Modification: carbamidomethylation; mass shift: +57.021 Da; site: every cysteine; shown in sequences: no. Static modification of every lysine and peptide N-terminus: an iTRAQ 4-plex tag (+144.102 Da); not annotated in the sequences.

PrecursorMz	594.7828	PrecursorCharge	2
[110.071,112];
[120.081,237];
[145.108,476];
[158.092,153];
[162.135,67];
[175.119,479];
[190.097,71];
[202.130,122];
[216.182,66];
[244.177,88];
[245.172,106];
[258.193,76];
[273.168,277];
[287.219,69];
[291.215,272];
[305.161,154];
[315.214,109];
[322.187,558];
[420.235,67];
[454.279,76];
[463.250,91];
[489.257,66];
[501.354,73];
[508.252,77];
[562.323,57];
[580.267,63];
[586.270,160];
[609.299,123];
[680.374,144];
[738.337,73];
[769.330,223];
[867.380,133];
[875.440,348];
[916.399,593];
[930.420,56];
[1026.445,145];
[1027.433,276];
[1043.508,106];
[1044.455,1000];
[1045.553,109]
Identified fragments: 175.119 y1 +R, 322.187 y2 +F, 508.252 y4 +GE, 609.299 y5 +T, 769.330 y6 +C, 916.399 y7 +F, 273.168 b1 +Q, 420.235 b2 +F, 580.267 b3 +C, 738.337 b5 +TG, 867.380 b6 +E, 158.092 y1-NH3, 305.161 y2-NH3, 245.172 a1, 586.270 prec-NH3^2+, 120.081 Imm-F, 145.108 intact tag
Proposed peptide: QFCTGEFR [99%]
Precursor mass error: -0.4 ppm | Precursor neutral mass: 1187.551 Da | Order taken from the database: none

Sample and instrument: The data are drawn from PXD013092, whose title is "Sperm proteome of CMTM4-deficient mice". Species sampled: Mus musculus. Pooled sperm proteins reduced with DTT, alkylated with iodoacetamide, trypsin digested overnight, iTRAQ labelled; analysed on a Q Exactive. Recorded for this sample: material: sperm; itraq mix: Cmtm4 knockout and wild type. Digest: trypsin. The mass spectrometer used for acquisition was Q Exactive.